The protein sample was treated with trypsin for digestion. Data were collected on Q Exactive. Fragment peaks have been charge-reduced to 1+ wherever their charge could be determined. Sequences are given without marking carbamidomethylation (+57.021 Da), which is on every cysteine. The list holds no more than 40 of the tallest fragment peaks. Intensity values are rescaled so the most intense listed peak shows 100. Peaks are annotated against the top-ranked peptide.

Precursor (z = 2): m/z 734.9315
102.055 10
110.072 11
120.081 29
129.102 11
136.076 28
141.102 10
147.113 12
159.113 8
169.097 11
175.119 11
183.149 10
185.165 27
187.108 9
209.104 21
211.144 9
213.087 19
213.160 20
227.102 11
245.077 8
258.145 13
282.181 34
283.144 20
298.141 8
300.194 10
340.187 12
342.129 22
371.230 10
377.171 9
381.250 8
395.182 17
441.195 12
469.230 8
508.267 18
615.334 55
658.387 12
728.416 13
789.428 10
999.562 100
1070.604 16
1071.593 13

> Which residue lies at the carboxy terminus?
Arginine, symbol R.

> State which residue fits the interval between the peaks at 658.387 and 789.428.
Peak-to-peak difference 131.041; matches methionine (M), residue mass 131.040.

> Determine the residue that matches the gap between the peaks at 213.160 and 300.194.
The two peaks differ by 87.034; this matches serine (S), residue mass 87.032.

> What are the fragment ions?
102.055 immonium E; 175.119 y(1); 185.165 a(2); 213.160 b(2); 258.145 internal SVA; 282.181 b(3)-H2O; 300.194 b(3); 371.230 internal LSVA; 381.250 b(4)-H2O; 658.387 y(6); 789.428 y(7); 999.562 y(9); 1070.604 y(10)

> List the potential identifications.
1. VLSVAPLMGEAIIR | 99%

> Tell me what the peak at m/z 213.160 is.
Identity of m/z 213.160: b(2) - the first 2 residues (VL), charge 1+.

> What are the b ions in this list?
b2 and b3.

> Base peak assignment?
m/z 999.562 is labelled y(9), which refers to the last 9 residues (PLMGEAIIR), charge 1+.

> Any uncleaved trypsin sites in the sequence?
None were missed.